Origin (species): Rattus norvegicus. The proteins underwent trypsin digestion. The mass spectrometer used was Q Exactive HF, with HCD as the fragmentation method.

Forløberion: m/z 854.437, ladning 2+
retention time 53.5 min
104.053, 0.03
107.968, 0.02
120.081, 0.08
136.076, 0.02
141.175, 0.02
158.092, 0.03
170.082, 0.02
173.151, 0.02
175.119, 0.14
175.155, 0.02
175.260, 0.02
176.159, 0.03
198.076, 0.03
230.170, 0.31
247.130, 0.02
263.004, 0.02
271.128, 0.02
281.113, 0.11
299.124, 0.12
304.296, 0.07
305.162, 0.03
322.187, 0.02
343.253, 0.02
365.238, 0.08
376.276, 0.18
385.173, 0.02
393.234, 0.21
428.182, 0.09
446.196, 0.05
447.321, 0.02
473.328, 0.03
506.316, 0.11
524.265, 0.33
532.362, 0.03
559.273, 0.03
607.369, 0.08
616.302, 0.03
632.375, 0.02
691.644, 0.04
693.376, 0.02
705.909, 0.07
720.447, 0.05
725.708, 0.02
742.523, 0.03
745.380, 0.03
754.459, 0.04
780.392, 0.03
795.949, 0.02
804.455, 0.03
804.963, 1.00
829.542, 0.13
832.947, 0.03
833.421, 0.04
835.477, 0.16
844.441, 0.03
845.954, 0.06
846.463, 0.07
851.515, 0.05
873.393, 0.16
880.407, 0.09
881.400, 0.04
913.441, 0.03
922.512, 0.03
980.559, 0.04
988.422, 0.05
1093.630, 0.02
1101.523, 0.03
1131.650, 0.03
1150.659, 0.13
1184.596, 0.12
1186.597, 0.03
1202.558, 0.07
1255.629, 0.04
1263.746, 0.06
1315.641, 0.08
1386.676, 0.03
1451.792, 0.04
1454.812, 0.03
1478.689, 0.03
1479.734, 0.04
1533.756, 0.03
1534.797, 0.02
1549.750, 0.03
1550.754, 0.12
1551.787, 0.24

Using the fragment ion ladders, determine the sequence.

The precursor ion at m/z 854.437 carries charge 2+, so its neutral mass is 1706.859 Da.

y ladder from the C-terminus, baseline water + proton = 19.018:
y1 175.119: +156.101 = R
y2 322.187: +147.068 = F
y4 524.265: +202.078 = possibly A + M, or D + S, or T + T (order not shown)
y ion 873.393: +349.128 = possibly W + Y (order not shown)
y ion 988.422: +115.029 = D
y ion 1101.523: +113.101 = L/I
y ion 1202.558: +101.035 = T
y ion 1315.641: +113.083 = L/I
Taking the last y ion from MH+ leaves 392.23 = Y with the terminal +229.16

b series, read from the N-terminus, beginning at a proton (1.007):
b1 393.234: +392.227 = Y with the terminal +229.16
b2 506.316: +113.082 = L/I
b3 607.369: +101.053 = T
b4 720.447: +113.078 = L/I
b5 835.477: +115.030 = D
b6 922.512: +87.035 = S
b8 1184.596: +262.084 = possibly D + F, or M + M (order not shown)
b9 1255.629: +71.033 = A
b10 1386.676: +131.047 = M
b11 1533.756: +147.080 = F
Subtracting water and the last b ion from MH+: 156.10 = R

Reading, N- to C-terminus: [+229.1629]-YLTLDS<262.084>AMFR (unresolved stretches are given as masses). Any L could be I.

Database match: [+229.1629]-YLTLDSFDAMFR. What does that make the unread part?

- FD: calculated 262.095, observed 262.084
Peptide mass: 1706.854 Da (calculated).

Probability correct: 99%
Fragment ions:
y4: 524.265
cleaved tag: 230.170
b1: 393.234
b5: 835.477
y7: 873.393
y1: 175.119
b8: 1184.596
b2: 506.316
immonium F: 120.081
b3: 607.369
a1: 365.238
y11: 1315.641
y10: 1202.558
y8: 988.422
b4: 720.447
b9: 1255.629
y1-NH3: 158.092
y9: 1101.523
b6: 922.512
immonium M: 104.053
b10: 1386.676
y2-NH3: 305.162
b11: 1533.756
y2: 322.187
y6-NH3++: 385.173
immonium Y: 136.076